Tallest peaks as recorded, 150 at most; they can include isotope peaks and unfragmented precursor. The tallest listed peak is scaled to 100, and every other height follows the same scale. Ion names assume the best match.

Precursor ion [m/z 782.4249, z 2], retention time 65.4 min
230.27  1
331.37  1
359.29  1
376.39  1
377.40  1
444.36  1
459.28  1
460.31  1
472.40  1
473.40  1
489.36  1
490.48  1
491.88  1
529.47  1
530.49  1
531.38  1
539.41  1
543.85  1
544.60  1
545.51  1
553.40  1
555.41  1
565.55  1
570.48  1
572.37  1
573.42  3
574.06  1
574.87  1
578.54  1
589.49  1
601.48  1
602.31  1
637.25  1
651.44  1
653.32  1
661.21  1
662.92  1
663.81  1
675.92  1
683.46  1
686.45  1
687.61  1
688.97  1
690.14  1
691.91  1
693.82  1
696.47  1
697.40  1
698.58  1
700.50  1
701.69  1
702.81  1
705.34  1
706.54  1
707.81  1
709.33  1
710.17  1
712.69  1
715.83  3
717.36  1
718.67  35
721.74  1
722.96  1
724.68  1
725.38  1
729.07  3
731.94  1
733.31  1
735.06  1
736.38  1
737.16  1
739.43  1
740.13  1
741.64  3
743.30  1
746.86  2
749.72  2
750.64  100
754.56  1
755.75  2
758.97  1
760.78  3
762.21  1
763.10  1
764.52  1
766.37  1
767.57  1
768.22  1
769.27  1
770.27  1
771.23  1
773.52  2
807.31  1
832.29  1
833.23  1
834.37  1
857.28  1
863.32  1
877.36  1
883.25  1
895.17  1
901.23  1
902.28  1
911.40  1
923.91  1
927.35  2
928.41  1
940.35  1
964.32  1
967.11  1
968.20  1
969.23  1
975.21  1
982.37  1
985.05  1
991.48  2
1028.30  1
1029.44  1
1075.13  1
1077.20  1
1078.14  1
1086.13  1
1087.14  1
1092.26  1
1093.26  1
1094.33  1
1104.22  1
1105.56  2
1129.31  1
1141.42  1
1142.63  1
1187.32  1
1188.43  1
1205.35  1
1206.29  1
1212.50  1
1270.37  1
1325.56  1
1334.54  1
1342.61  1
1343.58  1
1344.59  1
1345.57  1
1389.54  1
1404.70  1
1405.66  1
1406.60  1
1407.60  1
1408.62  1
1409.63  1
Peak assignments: 991.48 is y8 | 573.42 is b3 +(tmt)-ELT
Proposed sequence: (tmt)-ELTPLQAM(ox)M(ox)LR
Confidence: 0.90
Elemental formula: C64[13C]4H119N16[15N]O20S2 | Share of listed intensity explained: 2% | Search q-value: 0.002 | Observed mass: 1562.835 Da | Order not shown by the fragments: E1-T3, P4-R11

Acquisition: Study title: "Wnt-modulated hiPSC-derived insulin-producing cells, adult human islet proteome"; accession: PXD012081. The sample analysed here came from Homo sapiens. The sample: run type: fraction series; material: hiPSC-derived pancreatic endocrine cells and adult pancreatic islets (mixed in TMT pool); extract: basic pH reversed-phase peptide fraction. The digest was prepared with trypsin. For these measurements the instrument was Orbitrap Fusion and fragmentation was done by CID. Fragment tolerance: 0.5 m/z.